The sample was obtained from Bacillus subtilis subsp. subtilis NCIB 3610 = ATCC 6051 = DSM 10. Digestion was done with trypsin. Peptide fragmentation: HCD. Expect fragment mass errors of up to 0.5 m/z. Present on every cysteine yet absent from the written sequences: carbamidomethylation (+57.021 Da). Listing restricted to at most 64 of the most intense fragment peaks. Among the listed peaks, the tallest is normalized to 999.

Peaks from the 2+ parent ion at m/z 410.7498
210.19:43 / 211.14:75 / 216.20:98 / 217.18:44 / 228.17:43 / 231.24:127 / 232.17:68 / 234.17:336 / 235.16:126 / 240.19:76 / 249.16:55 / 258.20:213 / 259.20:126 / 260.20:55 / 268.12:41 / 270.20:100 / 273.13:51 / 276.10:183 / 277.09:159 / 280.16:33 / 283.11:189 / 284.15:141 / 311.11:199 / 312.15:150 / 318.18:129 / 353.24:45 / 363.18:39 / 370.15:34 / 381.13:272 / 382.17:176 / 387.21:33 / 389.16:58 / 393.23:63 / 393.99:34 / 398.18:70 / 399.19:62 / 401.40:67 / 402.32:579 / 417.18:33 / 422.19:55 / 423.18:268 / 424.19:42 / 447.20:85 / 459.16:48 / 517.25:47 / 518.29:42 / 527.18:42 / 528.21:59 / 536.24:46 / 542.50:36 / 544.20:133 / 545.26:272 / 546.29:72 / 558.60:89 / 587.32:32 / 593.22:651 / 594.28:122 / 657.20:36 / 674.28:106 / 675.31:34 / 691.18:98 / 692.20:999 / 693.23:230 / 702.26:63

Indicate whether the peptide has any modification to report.
No.

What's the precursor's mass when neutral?
(m/z − 1.00728) × 2 = 819.485 Da.

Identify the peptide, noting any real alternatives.
KVGLFEK
P(correct): 0.99

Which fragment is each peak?
b2-NH3 (211.14) | b2 (228.17) | b3-NH3 (268.12) | y2 (276.10) | b4-NH3 (381.13) | b4 (398.18) | y3 (423.18) | y3 isotope (424.19) | a5 (517.25) | b5-H2O (527.18) | b5-NH3 (528.21) | y4 (536.24) | b5 (545.26) | b5 isotope (546.29) | y5 (593.22) | y5 isotope (594.28) | b6-NH3 (657.20) | b6 (674.28) | y6 (692.20) | y6 isotope (693.23)